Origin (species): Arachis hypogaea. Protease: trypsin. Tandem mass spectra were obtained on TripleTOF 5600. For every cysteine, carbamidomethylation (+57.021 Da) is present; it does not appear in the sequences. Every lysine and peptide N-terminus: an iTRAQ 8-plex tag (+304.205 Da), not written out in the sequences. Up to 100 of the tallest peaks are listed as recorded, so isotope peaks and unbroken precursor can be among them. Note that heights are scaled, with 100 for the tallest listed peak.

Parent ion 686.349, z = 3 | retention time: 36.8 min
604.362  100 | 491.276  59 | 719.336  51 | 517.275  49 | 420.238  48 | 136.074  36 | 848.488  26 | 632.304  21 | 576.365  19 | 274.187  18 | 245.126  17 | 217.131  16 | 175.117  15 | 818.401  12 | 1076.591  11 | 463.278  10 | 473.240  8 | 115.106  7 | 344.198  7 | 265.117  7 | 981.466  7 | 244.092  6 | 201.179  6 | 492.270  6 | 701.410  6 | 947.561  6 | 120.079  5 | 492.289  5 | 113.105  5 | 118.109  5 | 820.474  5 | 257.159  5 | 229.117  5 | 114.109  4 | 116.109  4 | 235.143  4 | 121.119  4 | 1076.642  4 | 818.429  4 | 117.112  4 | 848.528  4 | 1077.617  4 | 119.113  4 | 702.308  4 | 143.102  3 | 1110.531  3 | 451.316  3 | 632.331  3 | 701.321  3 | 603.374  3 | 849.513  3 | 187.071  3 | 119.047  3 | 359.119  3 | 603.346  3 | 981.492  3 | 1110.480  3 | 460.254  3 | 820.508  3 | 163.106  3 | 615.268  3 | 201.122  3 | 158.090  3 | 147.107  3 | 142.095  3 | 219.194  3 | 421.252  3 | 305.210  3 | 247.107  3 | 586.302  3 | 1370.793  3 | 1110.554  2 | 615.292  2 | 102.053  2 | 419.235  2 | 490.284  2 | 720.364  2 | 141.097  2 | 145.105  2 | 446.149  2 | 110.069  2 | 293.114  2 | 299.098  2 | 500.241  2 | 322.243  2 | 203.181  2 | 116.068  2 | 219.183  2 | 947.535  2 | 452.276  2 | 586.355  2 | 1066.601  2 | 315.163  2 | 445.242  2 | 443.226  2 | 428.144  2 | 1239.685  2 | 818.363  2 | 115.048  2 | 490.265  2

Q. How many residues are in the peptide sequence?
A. It contains 16 residues.

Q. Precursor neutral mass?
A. 2056.025 Da, from (m/z − 1.00728) × 3.

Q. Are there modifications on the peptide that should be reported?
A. Yes. What should be reported: deamidation on N11.

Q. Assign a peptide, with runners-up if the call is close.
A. DAIPFVEYVSN(deam)GGEVR
Certainty: 99%
Alternatives: none

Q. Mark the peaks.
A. 113.105 = reporter ion | 114.109 = reporter ion | 115.106 = reporter ion | 116.109 = reporter ion | 117.112 = reporter ion | 118.109 = reporter ion | 119.113 = reporter ion | 121.119 = reporter ion | 136.074 = imm. Y | 158.090 = y1-NH3 | 175.117 = y1 | 187.071 = int GE | 201.122 = int VE-CO | 229.117 = int VE | 244.092 = int GGE | 257.159 = y2-NH3 | 265.117 = int EY-CO | 274.187 = y2 | 293.114 = int EY | 344.198 = int PFV | 359.119 = int N(deam)GGE | 420.238 = b1 | 443.226 = y4-NH3 | 460.254 = y4 | 463.278 = a2 | 473.240 = int PFVE | 491.276 = b2 | 500.241 = y5-NH3 | 517.275 = y5 | 576.365 = a3 | 586.355 = b3-H2O | 604.362 = b3 | 615.268 = y6-NH3 | 632.304 = y6 | 701.321 = y7-H2O | 701.410 = b4 | 702.308 = y7-NH3 | 719.336 = y7 | 818.401 = y8 | 848.488 = b5 | 947.561 = b6 | 981.466 = y9 | 1076.591 = b7

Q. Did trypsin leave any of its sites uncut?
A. No.

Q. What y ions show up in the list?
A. y1, y2, y4, y5, y6, y7, y8 and y9.

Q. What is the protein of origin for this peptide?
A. Purple acid phosphatase (Ahy_A08g041228, A0A445C231), residues 213 to 228.

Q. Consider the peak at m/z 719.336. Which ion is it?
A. Identity of m/z 719.336: y7 - the last 7 residues (SNGGEVR), charge 1+.